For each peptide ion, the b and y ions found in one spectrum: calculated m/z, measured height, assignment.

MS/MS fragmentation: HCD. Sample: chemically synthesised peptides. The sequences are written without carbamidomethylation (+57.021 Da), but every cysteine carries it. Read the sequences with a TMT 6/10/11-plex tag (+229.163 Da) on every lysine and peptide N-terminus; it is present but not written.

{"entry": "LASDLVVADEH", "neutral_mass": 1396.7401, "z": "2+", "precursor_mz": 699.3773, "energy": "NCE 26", "mass_to_charge": [156.077, 285.119, 343.254, 400.146, 414.291, 471.183, 501.323, 570.252, 616.350, 669.320, 729.434, 782.404, 828.503, 927.571, 998.608, 1055.500, 1113.635, 1242.678], "RelativeIntensity": [1000, 380, 70, 200, 40, 260, 20, 130, 150, 20, 150, 40, 280, 180, 90, 20, 210, 240], "ion": ["y1", "y2", "b1", "y3", "b2", "y4", "b3", "y5", "b4", "y6", "b5", "y7", "b6", "b7", "b8", "y10", "b9", "b10"]}

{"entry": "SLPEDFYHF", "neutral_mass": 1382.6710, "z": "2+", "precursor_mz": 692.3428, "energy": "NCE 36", "mass_to_charge": [303.145, 317.202, 430.286, 466.208, 609.803, 613.277, 656.382, 728.304, 771.409, 918.477, 954.399, 1081.540], "RelativeIntensity": [350, 130, 340, 30, 20, 10, 70, 10, 1000, 570, 30, 340], "ion": ["y2", "b1", "b2", "y3", "b8²⁺", "y4", "b4", "y5", "b5", "b6", "y7", "b7"]}

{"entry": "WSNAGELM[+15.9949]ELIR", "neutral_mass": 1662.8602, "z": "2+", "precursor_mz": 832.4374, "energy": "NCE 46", "mass_to_charge": [175.119, 288.203, 401.287, 416.250, 503.282, 530.330, 617.324, 688.362, 745.383, 874.426, 987.510], "RelativeIntensity": [1000, 130, 320, 400, 220, 150, 360, 250, 340, 700, 130], "ion": ["y1", "y2", "y3", "b1", "b2", "y4", "b3", "b4", "b5", "b6", "b7"]}

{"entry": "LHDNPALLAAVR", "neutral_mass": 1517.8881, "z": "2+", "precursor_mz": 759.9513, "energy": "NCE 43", "mass_to_charge": [175.119, 274.187, 343.254, 345.224, 416.262, 439.240, 480.313, 495.782, 529.346, 588.828, 595.340, 642.430, 709.383, 713.467, 806.436, 810.520, 877.473, 924.562, 990.557, 1039.589, 1176.648], "RelativeIntensity": [1000, 123, 908, 108, 215, 1000, 262, 246, 123, 31, 723, 108, 523, 77, 108, 539, 215, 784, 108, 185, 154], "ion": ["y1", "y2", "b1", "y3", "y4", "b6²⁺", "b2", "b7²⁺", "y5", "y11²⁺", "b3", "y6", "b4", "y7", "b5", "y8", "b6", "y9", "b7", "y10", "y11"]}

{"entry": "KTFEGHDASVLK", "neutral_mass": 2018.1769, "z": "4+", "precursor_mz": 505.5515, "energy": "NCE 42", "mass_to_charge": [294.218, 344.742, 376.276, 386.894, 418.276, 425.236, 448.915, 477.926, 478.259, 482.797, 489.360, 511.308, 579.837, 587.428, 588.428, 637.351, 672.869, 675.460, 716.385, 716.885, 746.497, 861.524, 964.587, 1021.608], "RelativeIntensity": [20, 30, 480, 180, 60, 570, 60, 40, 20, 300, 510, 1000, 90, 20, 100, 210, 40, 150, 10, 10, 40, 20, 10, 10], "ion": ["b1²⁺", "b2²⁺", "y1", "b6³⁺", "b3²⁺", "b7³⁺", "b8³⁺", "b9³⁺", "y11³⁺", "b4²⁺", "y2", "b5²⁺", "b6²⁺", "b1", "y3", "b7²⁺", "b8²⁺", "y4", "b9²⁺", "y11²⁺", "y5", "y6", "b4", "b5"]}

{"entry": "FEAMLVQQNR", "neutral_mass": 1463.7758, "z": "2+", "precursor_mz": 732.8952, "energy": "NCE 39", "mass_to_charge": [175.119, 289.162, 377.239, 417.220, 506.281, 545.279, 577.318, 644.347, 708.359, 757.432, 821.443, 888.472, 920.511, 959.509, 1048.570, 1088.552, 1176.628], "RelativeIntensity": [590, 120, 420, 130, 600, 190, 610, 150, 1000, 170, 880, 220, 440, 350, 120, 250, 30], "ion": ["y1", "y2", "b1", "y3", "b2", "y4", "b3", "y5", "b4", "y6", "b5", "y7", "b6", "y8", "b7", "y9", "b8"]}

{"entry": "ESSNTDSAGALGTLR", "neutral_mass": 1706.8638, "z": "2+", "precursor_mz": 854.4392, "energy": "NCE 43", "mass_to_charge": [175.119, 288.203, 359.213, 389.251, 446.245, 533.277, 559.356, 630.393, 647.320, 687.415, 748.367, 758.452, 845.484, 863.394, 950.426, 960.511, 1021.464, 1061.559, 1078.485, 1149.522, 1175.601, 1262.634, 1319.628, 1349.666, 1533.759], "RelativeIntensity": [870, 150, 650, 50, 290, 200, 80, 70, 300, 110, 130, 100, 1000, 500, 160, 110, 80, 50, 220, 150, 20, 70, 30, 110, 30], "ion": ["y1", "y2", "b1", "y3", "b2", "b3", "y5", "y6", "b4", "y7", "b5", "y8", "y9", "b6", "b7", "y10", "b8", "y11", "b9", "b10", "y12", "y13", "b12", "y14", "b14"]}

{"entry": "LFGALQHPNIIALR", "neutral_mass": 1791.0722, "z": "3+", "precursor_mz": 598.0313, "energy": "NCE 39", "mass_to_charge": [175.119, 288.203, 343.254, 359.240, 398.756, 467.285, 472.324, 490.323, 498.795, 547.344, 585.408, 604.343, 618.381, 660.885, 699.451, 717.427, 731.465, 752.945, 796.504, 859.524, 933.563, 996.583, 1061.621], "RelativeIntensity": [170, 30, 120, 110, 70, 30, 140, 70, 40, 170, 120, 50, 640, 40, 210, 20, 430, 10, 1000, 450, 100, 30, 30], "ion": ["y1", "y2", "b1", "y3", "y7²⁺", "y8²⁺", "y4", "b2", "b7²⁺", "b3", "y5", "b9²⁺", "b4", "b10²⁺", "y6", "b11²⁺", "b5", "b12²⁺", "y7", "b6", "y8", "b7", "y9"]}

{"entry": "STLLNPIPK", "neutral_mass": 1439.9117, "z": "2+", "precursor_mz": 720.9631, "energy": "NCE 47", "mass_to_charge": [317.202, 376.276, 418.250, 473.328, 531.334, 586.413, 644.418, 683.465, 758.461, 855.514], "RelativeIntensity": [490, 350, 740, 1000, 600, 20, 350, 30, 290, 30], "ion": ["b1", "y1", "b2", "y2", "b3", "y3", "b4", "y4", "b5", "b6"]}